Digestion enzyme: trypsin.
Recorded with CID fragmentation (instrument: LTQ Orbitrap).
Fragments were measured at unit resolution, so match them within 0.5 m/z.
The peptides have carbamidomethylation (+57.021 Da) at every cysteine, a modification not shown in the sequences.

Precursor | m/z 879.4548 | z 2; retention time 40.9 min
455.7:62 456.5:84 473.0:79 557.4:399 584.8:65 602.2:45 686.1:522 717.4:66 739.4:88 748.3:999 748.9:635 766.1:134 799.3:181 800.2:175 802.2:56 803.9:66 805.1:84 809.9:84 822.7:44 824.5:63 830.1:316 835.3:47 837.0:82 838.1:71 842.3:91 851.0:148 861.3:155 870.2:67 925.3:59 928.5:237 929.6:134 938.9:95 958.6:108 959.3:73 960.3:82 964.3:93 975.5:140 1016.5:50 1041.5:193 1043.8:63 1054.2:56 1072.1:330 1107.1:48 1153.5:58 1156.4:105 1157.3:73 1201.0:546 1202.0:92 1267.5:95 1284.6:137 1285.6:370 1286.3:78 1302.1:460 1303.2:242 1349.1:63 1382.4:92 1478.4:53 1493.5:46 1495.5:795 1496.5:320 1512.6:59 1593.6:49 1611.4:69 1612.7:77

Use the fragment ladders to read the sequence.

With m/z 879.4548 and charge 2+, the precursor has a neutral mass of 1756.895 Da.

The y series goes from the C-terminus, and its starting value is water plus a proton (19.018):
y 557.4: +538.4 = residues not identified by this step
y 686.1: +128.7 = E
y 799.3: +113.2 = L/I
y 928.5: +129.2 = E
y 1041.5: +113.0 = L/I
y 1156.4: +114.9 = D
y 1285.6: +129.2 = E
y 1495.5: +209.9 = maybe L/I + P; order not shown
From the last y ion to the intact peptide (MH+): 262.4 = maybe D + F, or D + M(+15.99), or M + M, or V + Y; order not shown

b series, read from the N-terminus, starting from a proton (1.007):
b 473.0: +472.0 = residues not identified by this step
b 602.2: +129.2 = E
b 830.1: +227.9 = maybe D + L/I, or E + V, or M + P, or N + N; order not shown
b 959.3: +129.2 = E
b 1072.1: +112.8 = L/I
b 1201.0: +128.9 = E
b 1302.1: +101.1 = T
b 1512.6: +210.5 = maybe L/I + P; order not shown
b 1611.4: +98.8 = V
From the last b ion to the whole peptide (MH+ - H2O): 128.5 = K/Q

That gives [262.4][209.9]EDLELET[210.5]V(K/Q); these steps do not settle the rest. L stands for leucine or isoleucine, which have the same mass.

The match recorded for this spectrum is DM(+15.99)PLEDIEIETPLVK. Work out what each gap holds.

DM(+15.99) weighs 262.062, for the gap of 262.4.
PL weighs 210.137, for the gap of 209.9.
PL weighs 210.137, for the gap of 210.5.
Whole peptide: calculated 1756.880 Da, measured 1756.895.

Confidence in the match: firm
Fragment annotation: y5+ = 557.4 | y6+ = 686.1 | y7+ = 799.3 | y8+ = 928.5 | y9+ = 1041.5 | y10+ = 1156.4 | y11+ = 1285.6 | y13+ = 1495.5 | y13++ = 748.3 | b4+ = 473.0 | b5+ = 602.2 | b7+ = 830.1 | b8+ = 959.3 | b9+ = 1072.1 | b10+ = 1201.0 | b11+ = 1302.1 | b13+ = 1512.6 | b14+ = 1611.4 | y11-H2O+ = 1267.5 | y13-H2O++ = 739.4 | b9-H2O+ = 1054.2 | b14-H2O+ = 1593.6 | a7+ = 802.2 | precursor-H2O++ = 870.2 | y8+ iso1 = 929.6 | y10+ iso1 = 1157.3 | b10+ iso1 = 1202.0 | b11+ iso1 = 1303.2 | y13+ iso1 = 1496.5